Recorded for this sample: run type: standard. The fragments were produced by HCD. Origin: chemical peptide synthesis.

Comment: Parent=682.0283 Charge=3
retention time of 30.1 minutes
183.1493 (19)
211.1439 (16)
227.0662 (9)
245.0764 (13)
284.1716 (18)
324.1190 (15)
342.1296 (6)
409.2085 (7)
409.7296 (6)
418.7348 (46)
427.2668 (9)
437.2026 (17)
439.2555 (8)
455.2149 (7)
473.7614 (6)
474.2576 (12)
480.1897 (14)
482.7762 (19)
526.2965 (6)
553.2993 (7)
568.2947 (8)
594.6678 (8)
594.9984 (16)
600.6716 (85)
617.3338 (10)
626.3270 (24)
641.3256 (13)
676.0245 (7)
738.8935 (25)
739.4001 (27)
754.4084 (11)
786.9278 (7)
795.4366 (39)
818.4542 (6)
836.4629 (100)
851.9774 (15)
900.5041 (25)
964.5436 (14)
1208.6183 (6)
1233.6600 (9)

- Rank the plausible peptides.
  EDPLLDKPTAQPIVQDHK
Confidence: very strong

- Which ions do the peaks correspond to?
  {"183.1493": "internal PL-CO", "211.1439": "internal PL", "227.0662": "b2-H2O", "245.0764": "b2", "284.1716": "y2", "324.1190": "b3-H2O", "342.1296": "b3", "409.7296": "y7-H2O++", "418.7348": "y7++", "437.2026": "b4-H2O", "439.2555": "internal DPLL", "455.2149": "b4", "473.7614": "y8-H2O++", "553.2993": "internal PIVQD", "568.2947": "b5", "600.6716": "y16+++", "617.3338": "y11++", "626.3270": "y5", "676.0245": "p-H2O+++", "738.8935": "y13++", "739.4001": "y13++ iso1", "786.9278": "y14-NH3++", "795.4366": "y14++", "818.4542": "y7-H2O", "836.4629": "y7", "851.9774": "y15++", "900.5041": "y16++", "1208.6183": "b11", "1233.6600": "y11"}